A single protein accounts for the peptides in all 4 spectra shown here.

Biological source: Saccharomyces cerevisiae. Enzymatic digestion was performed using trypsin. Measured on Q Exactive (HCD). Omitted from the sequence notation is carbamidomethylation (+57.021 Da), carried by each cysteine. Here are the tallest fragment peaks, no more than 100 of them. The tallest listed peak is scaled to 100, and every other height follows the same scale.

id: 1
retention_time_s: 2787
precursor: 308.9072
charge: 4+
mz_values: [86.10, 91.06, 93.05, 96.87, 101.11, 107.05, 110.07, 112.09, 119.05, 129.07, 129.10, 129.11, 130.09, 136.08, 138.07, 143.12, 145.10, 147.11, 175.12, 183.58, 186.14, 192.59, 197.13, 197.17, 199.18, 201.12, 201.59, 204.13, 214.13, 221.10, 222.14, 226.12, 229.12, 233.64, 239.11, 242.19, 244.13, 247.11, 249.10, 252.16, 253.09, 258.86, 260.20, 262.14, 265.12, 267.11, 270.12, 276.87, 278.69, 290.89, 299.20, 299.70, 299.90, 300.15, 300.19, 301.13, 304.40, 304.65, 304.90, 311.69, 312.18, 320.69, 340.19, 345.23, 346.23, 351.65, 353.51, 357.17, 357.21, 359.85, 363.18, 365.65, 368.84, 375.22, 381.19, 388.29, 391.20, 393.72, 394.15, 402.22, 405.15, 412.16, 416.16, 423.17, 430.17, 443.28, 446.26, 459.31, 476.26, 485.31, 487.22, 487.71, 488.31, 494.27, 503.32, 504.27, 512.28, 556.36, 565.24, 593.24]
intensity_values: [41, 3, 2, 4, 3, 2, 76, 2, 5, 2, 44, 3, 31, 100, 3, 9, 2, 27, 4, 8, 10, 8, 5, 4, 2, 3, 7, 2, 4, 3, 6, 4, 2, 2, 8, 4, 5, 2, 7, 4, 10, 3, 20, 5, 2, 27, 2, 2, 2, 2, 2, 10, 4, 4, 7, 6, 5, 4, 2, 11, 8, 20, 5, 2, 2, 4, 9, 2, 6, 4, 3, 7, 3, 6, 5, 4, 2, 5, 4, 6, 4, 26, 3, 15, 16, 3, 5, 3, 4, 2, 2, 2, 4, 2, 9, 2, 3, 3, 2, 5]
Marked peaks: 136.08 (Imm-Y), 110.07 (Imm-H), 129.10 (y1-H2O), 86.10 (Imm-L/I), 130.09 (y1-NH3), 267.11 (b2), 147.11 (y1), 412.16 (b3-H2O), 260.20 (y2), 320.69 (y5(2+)), 430.17 (b3), 423.17 (b6(2+)), 311.69 (y5-H2O(2+)), 253.09 (int(HD)), 186.14 (y3-NH3(2+)), 503.32 (y4), 239.11 (a2), 312.18 (y5-NH3(2+)), 365.65 (b5(2+)), 249.10 (b2-H2O), 402.22 (y6(2+)), 357.21 (int(DKL)), 301.13 (int(YH)), 304.40 (prec-H2O(4+)), 244.13 (int(DK)), 593.24 (b4), 381.19 (int(HDK)), 393.72 (y6-NH3(2+)), 304.65 (prec-NH3(4+)), 242.19 (y2-H2O), 388.29 (y3), 214.13 (y5(3+)), 252.16 (y4(2+)), 416.16 (int(YHD)), 101.11 (Imm-K), 565.24 (a4), 494.27 (int(HDKL)), 485.31 (y4-H2O)
Top candidate: HEYYHDKLK 0.99

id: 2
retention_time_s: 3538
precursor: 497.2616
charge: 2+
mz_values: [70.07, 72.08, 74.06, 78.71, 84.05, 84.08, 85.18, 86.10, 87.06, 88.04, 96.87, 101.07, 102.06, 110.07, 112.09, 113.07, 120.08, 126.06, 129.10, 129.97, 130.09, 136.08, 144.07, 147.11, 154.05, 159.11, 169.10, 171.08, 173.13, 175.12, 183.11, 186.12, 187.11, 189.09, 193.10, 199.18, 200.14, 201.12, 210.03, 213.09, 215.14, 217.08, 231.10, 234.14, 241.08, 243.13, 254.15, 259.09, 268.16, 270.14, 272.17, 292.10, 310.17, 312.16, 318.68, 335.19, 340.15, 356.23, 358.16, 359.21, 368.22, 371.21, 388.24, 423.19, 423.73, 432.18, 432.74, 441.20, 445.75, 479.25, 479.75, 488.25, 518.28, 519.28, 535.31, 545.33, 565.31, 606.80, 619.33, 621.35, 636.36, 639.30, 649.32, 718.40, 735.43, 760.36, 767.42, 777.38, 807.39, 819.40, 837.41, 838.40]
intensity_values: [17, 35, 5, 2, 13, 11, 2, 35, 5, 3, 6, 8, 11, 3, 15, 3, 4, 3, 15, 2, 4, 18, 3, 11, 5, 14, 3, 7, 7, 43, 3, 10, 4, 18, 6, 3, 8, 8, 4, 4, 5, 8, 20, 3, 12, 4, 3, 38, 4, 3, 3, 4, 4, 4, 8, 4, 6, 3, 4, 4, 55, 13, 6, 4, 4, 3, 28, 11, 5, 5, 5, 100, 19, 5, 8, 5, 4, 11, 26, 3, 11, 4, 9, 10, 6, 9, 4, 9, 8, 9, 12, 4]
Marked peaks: 488.25 (prec-H2O(2+)), 368.22 (y6(2+)), 175.12 (y1), 259.09 (b2), 72.08 (Imm-V), 432.74 (y7(2+)), 619.33 (y5-NH3), 231.10 (a2), 518.28 (y4-NH3), 112.09 (Imm-R-NH3), 371.21 (y3-NH3), 84.05 (Imm-E-H2O), 241.08 (b2-H2O), 102.06 (a1), 441.20 (b4-H2O), 636.36 (y5), 718.40 (y6-NH3), 819.40 (b7), 318.68 (y5(2+)), 535.31 (y4), 201.12 (int(VT)), 173.13 (int(VT-CO)), 735.43 (y6), 388.24 (y3), 340.15 (b3-H2O), 74.06 (Imm-T), 423.73 (y7-H2O(2+)), 268.16 (y4(2+)), 358.16 (b3), 310.17 (y5-NH3(2+)), 359.21 (y6-H2O(2+)), 120.08 (Imm-F), 183.11 (int(VT-H2O))
Top candidate: EEVTFGRR 0.99

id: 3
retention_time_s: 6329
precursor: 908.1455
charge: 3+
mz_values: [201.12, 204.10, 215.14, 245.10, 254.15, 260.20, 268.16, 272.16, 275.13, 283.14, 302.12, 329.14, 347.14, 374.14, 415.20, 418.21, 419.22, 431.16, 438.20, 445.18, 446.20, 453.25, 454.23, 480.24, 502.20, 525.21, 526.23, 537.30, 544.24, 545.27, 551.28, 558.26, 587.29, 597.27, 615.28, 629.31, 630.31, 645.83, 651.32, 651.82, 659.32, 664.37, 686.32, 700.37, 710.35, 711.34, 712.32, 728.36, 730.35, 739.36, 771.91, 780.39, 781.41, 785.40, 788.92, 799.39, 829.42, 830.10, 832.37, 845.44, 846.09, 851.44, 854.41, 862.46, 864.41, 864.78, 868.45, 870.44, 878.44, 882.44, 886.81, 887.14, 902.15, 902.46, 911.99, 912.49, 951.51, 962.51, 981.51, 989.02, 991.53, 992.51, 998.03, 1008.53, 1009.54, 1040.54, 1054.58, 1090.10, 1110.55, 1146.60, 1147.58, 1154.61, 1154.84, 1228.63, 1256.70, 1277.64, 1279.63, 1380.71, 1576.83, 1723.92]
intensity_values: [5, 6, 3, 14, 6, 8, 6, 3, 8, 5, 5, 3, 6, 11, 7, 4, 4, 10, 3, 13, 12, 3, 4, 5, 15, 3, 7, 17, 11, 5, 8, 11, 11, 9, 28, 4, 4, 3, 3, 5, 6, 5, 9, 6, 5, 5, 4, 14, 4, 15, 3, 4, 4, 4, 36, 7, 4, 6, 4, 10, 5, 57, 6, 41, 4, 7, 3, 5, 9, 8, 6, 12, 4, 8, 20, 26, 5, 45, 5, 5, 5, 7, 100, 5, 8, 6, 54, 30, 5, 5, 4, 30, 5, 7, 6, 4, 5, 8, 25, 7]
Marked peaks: 998.03 (y19(2+)), 851.44 (y24(3+)), 1054.58 (y20(2+)), 962.51 (y18(2+)), 862.46 (y16(2+)), 788.92 (y15(2+)), 1090.10 (y21(2+)), 1154.61 (y22(2+)), 615.28 (b6), 912.49 (y17(2+)+i), 1576.83 (y15), 911.99 (y17(2+)), 537.30 (y5), 739.36 (y7), 728.36 (b7), 245.10 (int(PM(+15.99))), 445.18 (int(PM(+15.99)EA)), 887.14 (prec-CH4SO(3+)+i), 558.26 (int(PM(+15.99)EAI)), 544.24 (b5), 587.29 (a6), 374.14 (int(PM(+15.99)E)), 431.16 (int(GPM(+15.99)E)), 597.27 (b6-H2O), 902.46 (prec-NH3(3+)), 882.44 (b9-H2O), 260.20 (y2), 1380.71 (y13), 415.20 (b4), 1723.92 (y16), 526.23 (b5-H2O), 799.39 (b8), 700.37 (a7), 254.15 (int(ATV-H2O)), 886.81 (prec-CH4SO(3+)), 268.16 (b3), 302.12 (int(GPM(+15.99))), 989.02 (y19-H2O(2+)), 1146.60 (b11), 981.51 (b10-H2O), 480.24 (b5-CH4SO), 201.12 (int(TV)), 664.37 (b7-CH4SO), 870.44 (y25(3+)), 710.35 (b7-H2O), 902.15 (prec-H2O(3+)), 272.16 (int(ATV))
Top candidate: IGPM(+15.99)EAIATVFPVTGLVRDSDGGYIK 0.99

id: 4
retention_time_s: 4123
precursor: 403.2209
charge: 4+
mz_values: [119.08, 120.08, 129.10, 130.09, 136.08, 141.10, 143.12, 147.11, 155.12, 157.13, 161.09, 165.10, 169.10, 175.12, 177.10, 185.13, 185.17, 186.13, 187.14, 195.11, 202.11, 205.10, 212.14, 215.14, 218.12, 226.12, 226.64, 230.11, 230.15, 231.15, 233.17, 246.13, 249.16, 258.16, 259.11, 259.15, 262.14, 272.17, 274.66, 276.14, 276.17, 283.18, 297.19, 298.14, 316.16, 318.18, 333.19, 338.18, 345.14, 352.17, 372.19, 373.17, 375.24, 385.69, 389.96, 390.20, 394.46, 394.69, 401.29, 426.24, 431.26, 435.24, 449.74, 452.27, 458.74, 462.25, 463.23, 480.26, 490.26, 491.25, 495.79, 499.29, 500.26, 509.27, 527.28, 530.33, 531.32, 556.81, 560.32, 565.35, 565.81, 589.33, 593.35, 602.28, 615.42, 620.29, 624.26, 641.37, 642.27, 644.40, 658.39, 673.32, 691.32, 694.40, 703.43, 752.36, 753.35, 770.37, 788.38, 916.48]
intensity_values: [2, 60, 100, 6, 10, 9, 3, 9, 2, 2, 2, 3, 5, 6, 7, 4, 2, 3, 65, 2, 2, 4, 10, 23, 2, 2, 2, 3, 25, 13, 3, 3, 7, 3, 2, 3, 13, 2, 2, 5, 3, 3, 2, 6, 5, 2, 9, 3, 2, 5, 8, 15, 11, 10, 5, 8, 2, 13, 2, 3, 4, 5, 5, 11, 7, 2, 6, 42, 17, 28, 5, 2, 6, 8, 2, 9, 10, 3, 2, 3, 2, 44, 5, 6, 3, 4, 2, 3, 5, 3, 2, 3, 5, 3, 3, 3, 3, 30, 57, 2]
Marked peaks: 129.10 (y1-H2O), 187.14 (int(IT-CO)), 120.08 (Imm-F), 788.38 (y7), 480.26 (b4), 770.37 (y7-H2O), 491.25 (y4), 230.15 (int(TK)), 215.14 (int(IT)), 373.17 (y3-NH3), 394.69 (y7(2+)), 262.14 (y2), 452.27 (a4), 385.69 (y7-H2O(2+)), 212.14 (int(TK-H2O)), 147.11 (y1), 333.19 (b3), 141.10 (int(PA-CO)), 509.27 (y9(2+)), 390.20 (y3), 372.19 (y3-H2O), 458.74 (y8(2+)), 177.10 (int(FG-CO)), 602.28 (y5-H2O), 298.14 (int(PAE)), 130.09 (y1-NH3), 500.26 (y9-H2O(2+)), 463.23 (b4-NH3), 169.10 (int(PA)), 593.35 (b5), 316.16 (b3-NH3), 691.32 (y6), 352.17 (int(FGF)), 642.27 (int(PAETQD)), 449.74 (y8-H2O(2+)), 495.79 (b9(2+)), 620.29 (y5), 205.10 (int(FG)), 246.13 (y4(2+)), 694.40 (b6), 259.15 (b2-NH3), 230.11 (int(TQ)), 276.17 (b2), 258.16 (b2-H2O), 426.24 (int(KPAE)), 556.81 (y10-H2O(2+)), 673.32 (y6-H2O), 565.35 (a5), 318.18 (int(GFI)), 916.48 (y8), 565.81 (y10(2+)), 560.32 (b10(2+)), 297.19 (int(KPA)), 462.25 (b4-H2O), 345.14 (int(TQD))
Top candidate: KFGFITKPAETQDK 0.99

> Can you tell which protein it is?
5'-3' exoribonuclease 1 (XRN1, P22147).